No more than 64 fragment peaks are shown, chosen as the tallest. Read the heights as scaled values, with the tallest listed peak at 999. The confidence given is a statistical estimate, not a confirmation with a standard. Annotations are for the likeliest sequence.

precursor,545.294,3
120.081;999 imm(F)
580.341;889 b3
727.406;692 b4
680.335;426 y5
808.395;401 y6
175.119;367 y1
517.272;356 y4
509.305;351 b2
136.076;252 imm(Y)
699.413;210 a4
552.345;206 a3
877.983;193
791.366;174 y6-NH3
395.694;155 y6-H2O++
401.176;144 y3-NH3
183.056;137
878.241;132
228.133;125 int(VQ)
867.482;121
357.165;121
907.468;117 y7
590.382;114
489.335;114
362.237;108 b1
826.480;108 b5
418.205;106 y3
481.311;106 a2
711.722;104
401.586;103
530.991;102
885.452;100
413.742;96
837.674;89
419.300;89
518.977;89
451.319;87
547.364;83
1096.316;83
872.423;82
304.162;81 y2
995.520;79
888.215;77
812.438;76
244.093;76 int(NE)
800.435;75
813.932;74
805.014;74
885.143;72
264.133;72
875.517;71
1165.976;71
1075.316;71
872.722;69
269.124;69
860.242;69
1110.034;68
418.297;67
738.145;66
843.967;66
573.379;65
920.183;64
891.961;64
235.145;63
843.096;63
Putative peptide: [+304.2071]-GFAFVQYVNER (confidence 0.99)
Mods: a TMTpro tag on the N-terminus; Monoisotopic mass: 1632.8585 Da; Intensity explained: 64%; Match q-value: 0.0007; Protein: Heterogeneous nuclear ribonucleoproteins C1/C2 (HNRNPC, P07910); Position in protein: 51-61; Observed mass: 1632.860 Da

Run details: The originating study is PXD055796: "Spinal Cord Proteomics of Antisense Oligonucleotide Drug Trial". The sample originates from Homo sapiens. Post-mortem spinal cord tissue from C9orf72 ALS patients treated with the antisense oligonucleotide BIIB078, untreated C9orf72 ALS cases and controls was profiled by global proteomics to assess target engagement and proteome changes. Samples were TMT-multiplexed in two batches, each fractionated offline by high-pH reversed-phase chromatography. Proteins were digested with trypsin. The instrument was Orbitrap Astral, and the fragmentation method was HCD.